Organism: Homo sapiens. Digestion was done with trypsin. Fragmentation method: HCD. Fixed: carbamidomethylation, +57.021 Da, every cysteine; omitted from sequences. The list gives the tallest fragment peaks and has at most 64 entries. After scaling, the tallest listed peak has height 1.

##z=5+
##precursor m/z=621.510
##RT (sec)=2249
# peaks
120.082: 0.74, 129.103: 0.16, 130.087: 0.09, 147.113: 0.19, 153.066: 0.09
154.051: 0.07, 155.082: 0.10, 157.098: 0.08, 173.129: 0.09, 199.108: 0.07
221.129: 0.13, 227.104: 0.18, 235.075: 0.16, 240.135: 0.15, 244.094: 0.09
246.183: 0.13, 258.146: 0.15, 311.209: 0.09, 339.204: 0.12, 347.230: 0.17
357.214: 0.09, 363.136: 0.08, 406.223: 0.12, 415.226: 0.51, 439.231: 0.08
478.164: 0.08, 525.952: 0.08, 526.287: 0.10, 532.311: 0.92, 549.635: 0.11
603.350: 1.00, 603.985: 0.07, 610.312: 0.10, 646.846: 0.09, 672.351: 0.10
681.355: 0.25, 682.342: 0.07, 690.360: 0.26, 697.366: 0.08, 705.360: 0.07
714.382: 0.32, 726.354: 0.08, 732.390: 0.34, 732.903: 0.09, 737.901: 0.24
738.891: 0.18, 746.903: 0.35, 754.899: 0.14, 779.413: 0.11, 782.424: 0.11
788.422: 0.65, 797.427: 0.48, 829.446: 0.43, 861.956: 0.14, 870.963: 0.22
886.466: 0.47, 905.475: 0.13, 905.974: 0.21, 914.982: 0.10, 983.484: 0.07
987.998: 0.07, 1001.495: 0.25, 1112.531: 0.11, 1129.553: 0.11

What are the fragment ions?
147.113 y1 +K, 246.183 y2 +V, 347.230 y3 +T, 532.311 y5 +GQ, 603.350 y6 +A, 732.390 y7 +E, 829.446 y8 +P, 415.226 y8(2+), 886.466 y9 +G, 1001.495 y10 +D, 1129.553 y11 +Q, 157.098 b2 +VG, 258.146 b3 +T, 357.214 b4 +V, 646.846 b12(2+), 690.360 b13(2+) +S, 746.903 b14(2+) +L, 797.427 b15(2+) +T, 870.963 b16(2+) +F, 987.998 b18(2+) +SM[+15.9949], 130.087 y1-NH3, 714.382 y7-H2O, 406.223 y8-H2O(2+), 983.484 y10-H2O, 1112.531 y11-NH3, 240.135 b3-H2O, 339.204 b4-H2O, 681.355 b13-H2O(2+), 737.901 b14-H2O(2+), 788.422 b15-H2O(2+), 861.956 b16-H2O(2+), 905.475 b17-H2O(2+), 129.103 a2, 155.082 int(GP), 199.108 int(PE-CO), 227.104 int(PE), 235.075 int(SM[+15.9949]), 244.094 int(QD), 363.136 int(SM[+15.9949]Q), 478.164 int(SM[+15.9949]QD), 120.082 immonium F, 905.974 b17-H2O(2+) M+1

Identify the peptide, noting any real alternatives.
VGTVVEKHFHGTSLTFSM[+15.9949]QDGPEAGQTVK
P(correct): 99%